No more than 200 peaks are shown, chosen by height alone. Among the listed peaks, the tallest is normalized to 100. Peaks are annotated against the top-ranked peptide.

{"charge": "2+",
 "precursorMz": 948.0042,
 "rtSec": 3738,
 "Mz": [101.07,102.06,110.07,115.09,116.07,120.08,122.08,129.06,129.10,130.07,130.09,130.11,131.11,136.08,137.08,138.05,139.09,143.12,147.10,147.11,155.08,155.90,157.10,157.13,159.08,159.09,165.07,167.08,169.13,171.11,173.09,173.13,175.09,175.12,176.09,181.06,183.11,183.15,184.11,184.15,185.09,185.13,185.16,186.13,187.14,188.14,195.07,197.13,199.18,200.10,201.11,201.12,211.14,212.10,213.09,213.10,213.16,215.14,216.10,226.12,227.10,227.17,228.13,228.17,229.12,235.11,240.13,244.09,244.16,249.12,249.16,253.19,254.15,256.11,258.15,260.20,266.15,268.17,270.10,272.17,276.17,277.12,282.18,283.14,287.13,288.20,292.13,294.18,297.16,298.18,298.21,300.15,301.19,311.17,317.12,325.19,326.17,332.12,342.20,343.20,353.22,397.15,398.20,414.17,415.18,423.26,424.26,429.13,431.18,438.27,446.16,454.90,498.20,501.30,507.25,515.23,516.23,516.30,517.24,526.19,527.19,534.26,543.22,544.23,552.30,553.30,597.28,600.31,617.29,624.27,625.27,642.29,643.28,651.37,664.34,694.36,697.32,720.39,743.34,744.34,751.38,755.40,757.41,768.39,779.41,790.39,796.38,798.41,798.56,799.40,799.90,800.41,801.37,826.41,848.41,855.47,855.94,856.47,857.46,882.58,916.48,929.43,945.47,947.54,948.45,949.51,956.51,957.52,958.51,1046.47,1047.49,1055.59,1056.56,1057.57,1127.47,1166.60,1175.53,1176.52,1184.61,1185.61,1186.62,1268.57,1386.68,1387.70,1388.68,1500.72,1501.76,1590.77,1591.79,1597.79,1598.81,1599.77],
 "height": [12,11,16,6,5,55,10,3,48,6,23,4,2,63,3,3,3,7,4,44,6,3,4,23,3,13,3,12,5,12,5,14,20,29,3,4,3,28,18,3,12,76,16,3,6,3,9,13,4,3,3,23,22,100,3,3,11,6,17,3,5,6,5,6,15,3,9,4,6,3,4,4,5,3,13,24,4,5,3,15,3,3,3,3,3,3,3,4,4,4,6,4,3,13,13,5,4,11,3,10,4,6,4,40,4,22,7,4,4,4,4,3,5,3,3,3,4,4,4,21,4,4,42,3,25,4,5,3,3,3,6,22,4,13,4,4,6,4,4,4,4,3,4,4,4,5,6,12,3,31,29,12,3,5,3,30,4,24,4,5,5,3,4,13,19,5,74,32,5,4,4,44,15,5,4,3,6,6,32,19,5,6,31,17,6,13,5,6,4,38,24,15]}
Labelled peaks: y1 +K 147.11, y2 +I 260.20, y3 +Y 423.26, y4 +E 552.30, y5 +V 651.37, y7 +GF 855.47, y8 +T 956.51, y9 +V 1055.59, y10 +E 1184.61, y11 +W[Oxidation] 1386.68, y12 +N 1500.72, y13 +P 1597.79, y13^2+ 799.40, y14^2+ +I 855.94, b2 +LA 185.13, b3 +I 298.21, y1-H2O 129.10, y1-NH3 130.09, y10-H2O 1166.60, y13-H2O^2+ 790.39, b6-NH3 694.36, a2 157.13, VT-CO internal 173.13, VT-H2O internal 183.11, IP-CO internal 183.15, PN-CO internal 184.11, VT internal 201.12, IP internal 211.14, PN internal 212.10, EV internal 229.12, VTG-H2O internal 240.13, VTG internal 258.15, AIP internal 282.18, NW[Oxidation] internal 317.12, IPN internal 325.19, W[Oxidation]E internal 332.12, PNW[Oxidation]E internal 543.22, PNW[Oxidation]EV internal 642.29, PNW[Oxidation]EVT internal 743.34, imm(E) 102.06, imm(F) 120.08, imm(Y) 136.08, imm(W) 159.09, y1-H2O isotope 130.11, imm(Y) isotope 137.08, IP-CO internal isotope 184.15, b2 isotope 186.13, PN internal isotope 213.10, y3 isotope 424.26, y4 isotope 553.30, y13^2+ isotope 799.90, y7 isotope 856.47, y8 isotope 957.52, y10 isotope 1185.61, y10 2nd isotope 1186.62, y11 isotope 1387.70
Sequence: LAIPNW[Oxidation]EVTGFVEYIK
Reliability: 90%
Mods: oxidation on W6
Molecular formula: C91H135N19O25
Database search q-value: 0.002
Residues whose order the peaks leave open: L1-A2, G10-F11

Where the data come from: The sample derives from Arabidopsis thaliana. The sample: strain: Col-0; material: seedling nuclei; time: 15-day-old seedlings; medium: MS medium with 1% sucrose; extract: nuclear protein extract. The digesting enzyme was trypsin. Spectra from Q Exactive Plus.